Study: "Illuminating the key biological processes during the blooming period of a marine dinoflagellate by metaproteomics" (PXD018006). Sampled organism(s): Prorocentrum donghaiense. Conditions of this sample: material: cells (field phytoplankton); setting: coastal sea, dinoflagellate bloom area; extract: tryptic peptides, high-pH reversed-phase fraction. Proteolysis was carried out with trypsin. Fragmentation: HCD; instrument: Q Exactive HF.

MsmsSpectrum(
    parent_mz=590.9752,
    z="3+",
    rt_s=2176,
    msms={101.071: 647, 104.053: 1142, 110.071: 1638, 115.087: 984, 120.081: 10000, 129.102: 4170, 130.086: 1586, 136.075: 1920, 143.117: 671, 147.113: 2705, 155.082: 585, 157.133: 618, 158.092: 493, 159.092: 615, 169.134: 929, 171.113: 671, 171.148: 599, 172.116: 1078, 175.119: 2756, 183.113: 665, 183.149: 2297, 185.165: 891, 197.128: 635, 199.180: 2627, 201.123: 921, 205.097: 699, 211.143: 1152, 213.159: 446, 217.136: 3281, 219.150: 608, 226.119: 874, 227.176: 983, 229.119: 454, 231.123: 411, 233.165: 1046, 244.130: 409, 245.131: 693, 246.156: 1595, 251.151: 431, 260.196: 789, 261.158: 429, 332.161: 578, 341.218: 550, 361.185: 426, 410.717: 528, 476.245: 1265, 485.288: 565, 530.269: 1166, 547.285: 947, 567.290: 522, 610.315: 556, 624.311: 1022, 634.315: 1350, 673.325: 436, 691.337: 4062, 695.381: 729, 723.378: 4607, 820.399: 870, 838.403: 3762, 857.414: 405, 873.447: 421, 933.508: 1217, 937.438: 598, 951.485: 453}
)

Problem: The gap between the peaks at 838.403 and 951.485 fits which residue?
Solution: Here the gap is 113.082, a match for leucine or isoleucine (L/I) with its residue mass of 113.084.

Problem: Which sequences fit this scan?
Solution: AGSTHLGVPIFGSATEAR
Confidence: 99%

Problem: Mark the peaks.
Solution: immonium F 120.081, b(8) 723.378, y(7) 691.337, y(8) 838.403, y(1) 175.119, int. PI-CO 183.149, immonium H 110.071, y(2) 246.156, y(6) 634.315, y(4) 476.245, b(10) 933.508, int. PI 211.143, int. IF-CO 233.165, b(7) 624.311, y(5) 547.285, int. VP-CO 169.134, y(8)-H2O 820.399, a(8) 695.381, int. FG 205.097, int. LG-CO 143.117, int. LG 171.113, a(2) 101.071, int. VP 197.128, b(9)^2 410.717, b(6) 567.290, y(1)-NH3 158.092, y(9) 951.485, y(7)-H2O 673.325, int. HL 251.151, int. IF 261.158

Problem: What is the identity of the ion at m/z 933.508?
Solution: The identity of the m/z 933.508 peak is b(10): the first 10 residues (AGSTHLGVPI), charge 1+.

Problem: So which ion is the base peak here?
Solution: m/z 120.081, ion immonium F, the immonium ion of phenylalanine.

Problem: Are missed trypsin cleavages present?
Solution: No.